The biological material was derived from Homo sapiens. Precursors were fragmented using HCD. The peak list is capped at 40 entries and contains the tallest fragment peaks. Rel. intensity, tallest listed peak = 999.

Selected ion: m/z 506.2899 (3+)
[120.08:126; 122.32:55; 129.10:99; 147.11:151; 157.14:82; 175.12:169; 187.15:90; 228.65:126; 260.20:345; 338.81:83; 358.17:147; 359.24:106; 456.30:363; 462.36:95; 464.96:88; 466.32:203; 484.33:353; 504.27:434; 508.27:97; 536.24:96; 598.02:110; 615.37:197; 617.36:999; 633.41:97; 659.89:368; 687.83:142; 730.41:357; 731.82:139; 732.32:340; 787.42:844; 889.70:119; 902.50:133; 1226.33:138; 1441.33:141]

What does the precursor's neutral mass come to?
Using (m/z − 1.00728) × 3, the mass is 1515.848 Da.

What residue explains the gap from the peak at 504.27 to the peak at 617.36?
Here the gap is 113.09, a match for leucine or isoleucine (L/I) with its residue mass of 113.08.

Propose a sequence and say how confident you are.
RILTMDGLIEDIK
Confidence: 0.99

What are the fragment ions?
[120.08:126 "none"; 122.32:55 "none"; 129.10:99 "y1-H2O"; 147.11:151 "y1"; 157.14:82 "none"; 175.12:169 "none"; 187.15:90 "none"; 228.65:126 "none"; 260.20:345 "y2"; 338.81:83 "none"; 358.17:147 "internal-IED"; 359.24:106 "none"; 456.30:363 "none"; 462.36:95 "none"; 464.96:88 "none"; 466.32:203 "b4-H2O"; 484.33:353 "b4"; 504.27:434 "y4"; 508.27:97 "y9-H2O++"; 536.24:96 "none"; 598.02:110 "none"; 615.37:197 "b5"; 617.36:999 "y5"; 633.41:97 "none"; 659.89:368 "none"; 687.83:142 "none"; 730.41:357 "none"; 731.82:139 "none"; 732.32:340 "none"; 787.42:844 "b7"; 889.70:119 "none"; 902.50:133 "y8"; 1226.33:138 "none"; 1441.33:141 "none"]

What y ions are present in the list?
y1, y2, y4, y5 and y8.